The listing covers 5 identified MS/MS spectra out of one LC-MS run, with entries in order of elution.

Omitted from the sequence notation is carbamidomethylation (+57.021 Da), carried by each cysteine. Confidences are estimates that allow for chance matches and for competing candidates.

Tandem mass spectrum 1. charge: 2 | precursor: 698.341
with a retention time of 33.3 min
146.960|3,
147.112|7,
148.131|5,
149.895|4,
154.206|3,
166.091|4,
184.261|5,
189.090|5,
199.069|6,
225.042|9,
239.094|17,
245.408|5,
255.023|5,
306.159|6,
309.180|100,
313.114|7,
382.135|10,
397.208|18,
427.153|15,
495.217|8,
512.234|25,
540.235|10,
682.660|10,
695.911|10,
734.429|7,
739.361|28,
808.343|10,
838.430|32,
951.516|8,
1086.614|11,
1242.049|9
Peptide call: ESNNLVNIN(+0.98)SYK (confidence 0.98)
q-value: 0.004
Observed mass: 1394.667 Da
Order not shown by the fragments: E1-N4, N7-I8, S10-Y11
Peak labels: 147.112 [y1] | 199.069 [b2-H2O] | 313.114 [b3-H2O] | 397.208 [y3] | 427.153 [b4-H2O] | 512.234 [y4] | 540.235 [b5-H2O] | 739.361 [y6] | 838.430 [y7] | 951.516 [y8]

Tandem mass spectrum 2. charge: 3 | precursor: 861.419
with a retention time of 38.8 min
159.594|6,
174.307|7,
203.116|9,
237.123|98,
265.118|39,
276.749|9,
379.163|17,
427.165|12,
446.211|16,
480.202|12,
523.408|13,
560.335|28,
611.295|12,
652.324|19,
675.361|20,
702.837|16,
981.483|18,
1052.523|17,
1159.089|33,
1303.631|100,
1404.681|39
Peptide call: TYNTAADSLLQTPTVDSEN(+0.98)GVKEK (confidence 0.90)
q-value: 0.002
Observed mass: 2581.235 Da
Order not shown by the fragments: T1-Y2, A5-Q11, P13-E18, G20-K24
Peak labels: 237.123 [a2] | 265.118 [b2] | 379.163 [b3] | 480.202 [b4] | 560.335 [y5] | 652.324 [y12++] | 675.361 [y6] | 702.837 [y13++] | 1303.631 [y12] | 1404.681 [y13]

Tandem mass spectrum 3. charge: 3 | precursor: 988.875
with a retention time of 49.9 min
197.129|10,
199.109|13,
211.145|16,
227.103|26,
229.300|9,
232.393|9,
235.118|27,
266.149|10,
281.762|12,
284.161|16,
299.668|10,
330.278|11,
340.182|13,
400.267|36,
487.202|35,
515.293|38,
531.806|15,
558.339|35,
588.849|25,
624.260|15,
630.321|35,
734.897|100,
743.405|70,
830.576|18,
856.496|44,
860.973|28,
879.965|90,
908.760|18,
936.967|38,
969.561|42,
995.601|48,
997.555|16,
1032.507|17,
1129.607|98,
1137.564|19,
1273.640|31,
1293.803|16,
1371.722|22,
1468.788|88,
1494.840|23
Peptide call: IPLPHPLINPTVDSPEICLIIDDRPK via the M+2 peak (confidence 0.99)
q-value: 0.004
Observed mass: 2963.603 Da (M+2 peak)
Order not shown by the fragments: I1-P2, L3-H5, P6-N9, P10-S14, R24-K26
Peak labels: 199.109 [internal PT] | 211.145 [b2] | 227.103 [internal PE] | 235.118 [internal PH] | 400.267 [y3] | 515.293 [y4] | 558.339 [b5] | 588.849 [b11-NH3++] | 630.321 [y5] | 734.897 [y12++] | 743.405 [y6] | 856.496 [y7] | 860.973 [b16++] | 969.561 [y8] | 995.601 [b9] | 1129.607 [y9] | 1371.722 [y11] | 1468.788 [y12] | 1494.840 [b14]

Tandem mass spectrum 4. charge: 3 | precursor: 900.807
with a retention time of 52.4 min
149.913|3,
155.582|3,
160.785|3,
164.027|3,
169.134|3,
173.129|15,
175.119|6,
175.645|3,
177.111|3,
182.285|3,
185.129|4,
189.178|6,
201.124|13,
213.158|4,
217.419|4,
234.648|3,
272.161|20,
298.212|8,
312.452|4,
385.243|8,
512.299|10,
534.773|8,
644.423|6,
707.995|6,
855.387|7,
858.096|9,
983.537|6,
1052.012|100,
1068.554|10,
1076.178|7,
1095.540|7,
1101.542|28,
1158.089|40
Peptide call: TVALLVFDDASTCPVKELLDLSHR via the M+1 peak (confidence 0.90)
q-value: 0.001
Observed mass: 2699.399 Da (M+1 peak)
Order not shown by the fragments: T1-V2, F7-D20, L21-H23
Peak labels: 173.129 [a2] | 175.119 [y1] | 185.129 [internal AL] | 201.124 [b2] | 272.161 [b3] | 298.212 [internal ALL] | 385.243 [b4] | 512.299 [y4] | 1052.012 [y18++] | 1101.542 [y19++] | 1158.089 [y20++]

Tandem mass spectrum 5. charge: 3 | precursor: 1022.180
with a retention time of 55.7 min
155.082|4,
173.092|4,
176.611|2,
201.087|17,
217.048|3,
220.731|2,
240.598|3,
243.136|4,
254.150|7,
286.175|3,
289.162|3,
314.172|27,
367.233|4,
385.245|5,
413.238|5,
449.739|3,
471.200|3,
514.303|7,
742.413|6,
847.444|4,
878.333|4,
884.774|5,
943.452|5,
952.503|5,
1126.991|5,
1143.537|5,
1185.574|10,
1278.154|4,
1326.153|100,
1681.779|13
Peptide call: AEIVPGVLFIDEVHMLDIECFSFLNR via the M+1 peak (confidence 0.90)
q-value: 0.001
Observed mass: 3063.518 Da (M+1 peak)
Order not shown by the fragments: A1-E2, P5-V13, H14-D17, I18-E19, C20-L24, N25-R26
Peak labels: 155.082 [internal PG] | 173.092 [a2] | 201.087 [b2] | 243.136 [internal EI] | 254.150 [internal VPG] | 286.175 [a3] | 289.162 [y2] | 314.172 [b3] | 367.233 [internal IVPG] | 385.245 [a4] | 413.238 [b4] | 514.303 [internal PGVLF] | 943.452 [y7] | 1185.574 [y9] | 1326.153 [y22++] | 1681.779 [y13]

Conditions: Organism(s): Arabidopsis thaliana. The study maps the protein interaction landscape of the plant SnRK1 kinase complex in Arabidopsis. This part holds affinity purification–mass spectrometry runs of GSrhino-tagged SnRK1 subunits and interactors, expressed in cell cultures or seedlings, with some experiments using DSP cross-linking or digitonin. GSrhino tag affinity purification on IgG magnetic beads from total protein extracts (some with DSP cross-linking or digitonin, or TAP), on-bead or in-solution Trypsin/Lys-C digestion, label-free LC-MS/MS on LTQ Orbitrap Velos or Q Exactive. The digesting enzyme was trypsin.